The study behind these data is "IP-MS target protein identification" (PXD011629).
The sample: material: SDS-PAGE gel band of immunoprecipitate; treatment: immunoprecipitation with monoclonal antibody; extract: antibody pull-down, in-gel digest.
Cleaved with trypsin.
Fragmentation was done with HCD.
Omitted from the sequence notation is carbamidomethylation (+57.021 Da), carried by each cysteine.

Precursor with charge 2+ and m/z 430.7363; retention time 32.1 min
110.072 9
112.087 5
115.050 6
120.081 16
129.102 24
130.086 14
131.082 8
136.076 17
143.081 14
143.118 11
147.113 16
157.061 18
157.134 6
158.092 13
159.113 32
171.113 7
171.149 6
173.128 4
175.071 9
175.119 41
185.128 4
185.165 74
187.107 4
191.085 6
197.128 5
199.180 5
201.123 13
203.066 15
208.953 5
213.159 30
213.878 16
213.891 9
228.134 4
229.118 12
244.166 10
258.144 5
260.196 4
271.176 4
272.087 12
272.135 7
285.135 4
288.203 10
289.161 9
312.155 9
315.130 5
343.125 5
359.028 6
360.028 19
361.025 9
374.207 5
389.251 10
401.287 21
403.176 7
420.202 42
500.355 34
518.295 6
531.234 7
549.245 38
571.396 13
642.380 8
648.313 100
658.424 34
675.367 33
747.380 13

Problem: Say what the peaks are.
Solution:
112.087 → imm. R-NH3
158.092 → y1-NH3
175.119 → y1
185.165 → a2
213.159 → b2
272.135 → y3-NH3
289.161 → y3
403.176 → y4-NH3
420.202 → y4
531.234 → y5-H2O
549.245 → y5
648.313 → y6
747.380 → y7

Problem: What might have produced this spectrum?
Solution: LVVEMGGR
Conf.: 99%

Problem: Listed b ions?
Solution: b2.

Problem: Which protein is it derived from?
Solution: Large ribosomal subunit protein uL16m (MRPL16, Q9NX20, Homo sapiens), residues 159 to 166.

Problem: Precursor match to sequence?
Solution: m/z (calc) = 430.7366; error = -0.6 ppm.

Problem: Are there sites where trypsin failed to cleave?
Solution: It has none.